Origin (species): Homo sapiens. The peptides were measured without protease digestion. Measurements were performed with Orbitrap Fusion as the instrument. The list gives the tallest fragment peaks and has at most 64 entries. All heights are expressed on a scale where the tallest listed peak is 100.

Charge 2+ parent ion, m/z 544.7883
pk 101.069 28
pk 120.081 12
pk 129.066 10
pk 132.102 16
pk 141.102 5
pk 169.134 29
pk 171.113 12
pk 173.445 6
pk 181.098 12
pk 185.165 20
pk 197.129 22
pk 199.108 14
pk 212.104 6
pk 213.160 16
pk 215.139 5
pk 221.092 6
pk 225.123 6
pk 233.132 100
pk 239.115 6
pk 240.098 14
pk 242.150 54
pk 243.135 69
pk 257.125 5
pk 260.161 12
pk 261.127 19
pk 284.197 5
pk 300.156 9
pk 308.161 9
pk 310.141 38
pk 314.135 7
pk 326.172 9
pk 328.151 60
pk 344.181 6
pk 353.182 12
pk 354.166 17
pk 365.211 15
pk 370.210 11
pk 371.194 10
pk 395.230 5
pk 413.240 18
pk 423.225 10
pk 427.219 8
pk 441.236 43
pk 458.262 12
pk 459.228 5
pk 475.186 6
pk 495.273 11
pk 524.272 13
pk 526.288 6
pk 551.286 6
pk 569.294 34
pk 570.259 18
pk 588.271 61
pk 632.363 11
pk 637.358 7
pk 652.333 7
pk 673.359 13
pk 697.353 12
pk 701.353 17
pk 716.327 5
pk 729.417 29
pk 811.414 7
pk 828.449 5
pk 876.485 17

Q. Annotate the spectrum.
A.
132.102	y1+
260.161	y2+
828.449	y7+
261.127	b2+
459.228	b4+
588.271	b5+
701.353	b6+
242.150	y2-H2O+
243.135	y2-NH3+
370.210	y3-H2O+
371.194	y3-NH3+
197.129	b2-CH4SO+
395.230	b4-CH4SO+
524.272	b5-CH4SO+
570.259	b5-H2O+
637.358	b6-CH4SO+
233.132	a2+
673.359	a6+
310.141	int(PTE-H2O)
326.172	int(TEL-H2O)
328.151	int(PTE)
344.181	int(TEL)
441.236	int(IPTE)
569.294	int(PTELQ)
697.353	int(PTELQQ)

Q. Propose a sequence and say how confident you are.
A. M[Oxidation]IPTELQQL
Confidence in the match: secure

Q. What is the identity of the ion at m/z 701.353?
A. It is b6+ at m/z 701.353: the first 6 residues (MIPTEL), charge 1+.